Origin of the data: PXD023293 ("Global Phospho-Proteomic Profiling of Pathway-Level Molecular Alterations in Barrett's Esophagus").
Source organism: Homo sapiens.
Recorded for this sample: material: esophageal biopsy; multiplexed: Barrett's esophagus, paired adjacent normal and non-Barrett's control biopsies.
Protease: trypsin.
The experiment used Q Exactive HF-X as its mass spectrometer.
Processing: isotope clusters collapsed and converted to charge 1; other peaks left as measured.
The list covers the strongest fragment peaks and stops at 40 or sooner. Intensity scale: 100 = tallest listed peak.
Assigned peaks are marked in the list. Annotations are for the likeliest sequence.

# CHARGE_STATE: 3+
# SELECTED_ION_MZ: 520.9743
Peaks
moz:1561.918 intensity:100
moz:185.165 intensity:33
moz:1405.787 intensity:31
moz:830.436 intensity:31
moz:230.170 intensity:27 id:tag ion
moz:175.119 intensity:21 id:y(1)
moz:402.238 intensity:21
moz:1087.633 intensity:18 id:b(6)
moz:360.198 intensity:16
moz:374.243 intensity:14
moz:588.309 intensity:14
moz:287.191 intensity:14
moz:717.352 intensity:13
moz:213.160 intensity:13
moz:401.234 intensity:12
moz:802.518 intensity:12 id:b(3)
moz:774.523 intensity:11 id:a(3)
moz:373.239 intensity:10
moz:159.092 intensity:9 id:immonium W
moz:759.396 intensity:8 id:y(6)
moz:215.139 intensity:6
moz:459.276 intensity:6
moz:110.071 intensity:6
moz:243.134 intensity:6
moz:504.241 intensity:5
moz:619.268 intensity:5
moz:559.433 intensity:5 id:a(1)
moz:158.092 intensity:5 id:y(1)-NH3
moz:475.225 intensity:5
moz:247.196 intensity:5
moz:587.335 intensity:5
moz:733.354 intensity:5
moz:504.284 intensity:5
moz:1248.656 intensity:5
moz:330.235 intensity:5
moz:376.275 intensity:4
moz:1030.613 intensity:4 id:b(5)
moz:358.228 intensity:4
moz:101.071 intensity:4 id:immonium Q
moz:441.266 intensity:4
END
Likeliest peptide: (tmt)-K(tmt)SQPMGLWR, 0.98
PTMs: a TMT 6/10/11-plex tag on the N-terminus and a TMT 6/10/11-plex tag on K1; Calculated monoisotopic mass: 1559.9012 Da; Precursor mass error: -0.1 ppm; Intensity explained: 24%; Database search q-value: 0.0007; Source protein: Zinc-alpha-2-glycoprotein (AZGP1, P25311); Species: Homo sapiens; Precursor neutral mass: 1559.901 Da